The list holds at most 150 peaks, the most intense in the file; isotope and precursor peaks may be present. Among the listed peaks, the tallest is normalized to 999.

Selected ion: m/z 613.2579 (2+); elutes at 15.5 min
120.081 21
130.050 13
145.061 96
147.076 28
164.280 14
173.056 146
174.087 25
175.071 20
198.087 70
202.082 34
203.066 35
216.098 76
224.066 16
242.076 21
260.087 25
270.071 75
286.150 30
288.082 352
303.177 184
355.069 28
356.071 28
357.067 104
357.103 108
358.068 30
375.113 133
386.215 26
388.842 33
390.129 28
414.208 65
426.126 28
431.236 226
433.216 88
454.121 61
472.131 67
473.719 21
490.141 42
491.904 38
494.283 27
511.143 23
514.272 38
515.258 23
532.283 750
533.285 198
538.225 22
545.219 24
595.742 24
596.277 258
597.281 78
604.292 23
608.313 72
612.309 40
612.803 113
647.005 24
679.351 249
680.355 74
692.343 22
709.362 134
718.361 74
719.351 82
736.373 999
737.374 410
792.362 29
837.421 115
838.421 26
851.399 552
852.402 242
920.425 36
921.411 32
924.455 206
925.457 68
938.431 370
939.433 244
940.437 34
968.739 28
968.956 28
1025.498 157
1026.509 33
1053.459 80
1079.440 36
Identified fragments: 120.081 -> imm. F, 130.050 -> y1-NH3, 145.061 -> a2, 147.076 -> y1, 173.056 -> b2, 175.071 -> internal DS-CO, 203.066 -> internal DS, 260.087 -> a3, 270.071 -> b3-H2O, 286.150 -> y2-NH3, 288.082 -> b3, 303.177 -> y2, 357.103 -> b4-H2O, 375.113 -> b4, 386.215 -> internal TQR, 414.208 -> y3-NH3, 431.236 -> y3, 472.131 -> b5-H2O, 490.141 -> b5, 514.272 -> y4-H2O, 515.258 -> y4-NH3, 532.283 -> y4, 533.285 -> internal FTQR, 679.351 -> y5, 680.355 -> y5+i, 718.361 -> y6-H2O, 719.351 -> y6-NH3, 736.373 -> y6, 737.374 -> y6+i, 851.399 -> y7, 852.402 -> y7+i, 920.425 -> y8-H2O, 921.411 -> y8-NH3, 938.431 -> y8, 939.433 -> y8+i, 940.437 -> y8+2i, 1053.459 -> y9, 1079.440 -> b10
Peptide call: DGDSDGFTQRQ
Certainty: 99%
Chemical formula: C48H72N16O22
Calculated mass: 1224.5007 Da
Protein match: UDP-glucose 4-epimerase (SS50377_17322, V6LQI4)
Order not shown by the fragments: D1-G2

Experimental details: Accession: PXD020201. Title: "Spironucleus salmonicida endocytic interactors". The sample derives from Spironucleus salmonicida. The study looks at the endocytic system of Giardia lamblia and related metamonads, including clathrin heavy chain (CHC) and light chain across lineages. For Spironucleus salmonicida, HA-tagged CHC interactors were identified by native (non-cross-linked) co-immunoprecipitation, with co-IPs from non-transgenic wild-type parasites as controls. Sample details: extract: native anti-HA co-immunoprecipitation eluate. Peptides were produced with trypsin as the protease. Tandem mass spectra were obtained on Orbitrap Fusion Lumos.